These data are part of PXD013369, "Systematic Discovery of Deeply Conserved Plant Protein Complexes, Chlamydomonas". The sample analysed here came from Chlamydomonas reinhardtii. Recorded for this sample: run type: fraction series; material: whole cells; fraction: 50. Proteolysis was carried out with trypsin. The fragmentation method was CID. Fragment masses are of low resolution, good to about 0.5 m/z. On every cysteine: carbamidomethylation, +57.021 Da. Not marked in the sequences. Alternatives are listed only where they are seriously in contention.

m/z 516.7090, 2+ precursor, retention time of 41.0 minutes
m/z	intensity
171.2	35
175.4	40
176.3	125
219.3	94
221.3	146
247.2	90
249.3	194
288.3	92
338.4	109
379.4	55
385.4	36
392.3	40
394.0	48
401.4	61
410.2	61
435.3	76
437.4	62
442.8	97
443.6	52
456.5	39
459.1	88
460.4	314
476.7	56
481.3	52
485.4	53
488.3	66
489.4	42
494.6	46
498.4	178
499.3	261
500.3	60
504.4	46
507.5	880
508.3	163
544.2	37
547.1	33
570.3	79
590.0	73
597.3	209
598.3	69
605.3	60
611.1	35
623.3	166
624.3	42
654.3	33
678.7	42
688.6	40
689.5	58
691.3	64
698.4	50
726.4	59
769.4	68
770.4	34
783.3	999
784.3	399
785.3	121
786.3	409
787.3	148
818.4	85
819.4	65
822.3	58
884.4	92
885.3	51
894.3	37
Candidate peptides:
  DMYDEFGR: 0.99
Modified residues: none
Calculated mass: 1031.4018 Da
Explained intensity: 48%
Backbone bonds with an ion: 4 of 7
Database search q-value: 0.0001
Protein: RNA binding protein (CHLRE_07g328400v5, A0A2K3DJP0)
Protein positions: 386-393
Precursor neutral mass: 1031.403 Da
Fragment matches:
a_2 219.3
b_2 247.2
y_3 379.4
b_3-H2O 392.3
b_3 410.2
y_7++ 459.1
parent-H2O++ 507.5
y_5-H2O 605.3
y_5 623.3
y_5 13C 624.3
b_5 654.3
y_6-NH3 769.4
y_6-NH3 13C 770.4
b_6-H2O 783.3
b_6-H2O 13C 784.3
y_6 786.3
y_6 13C 787.3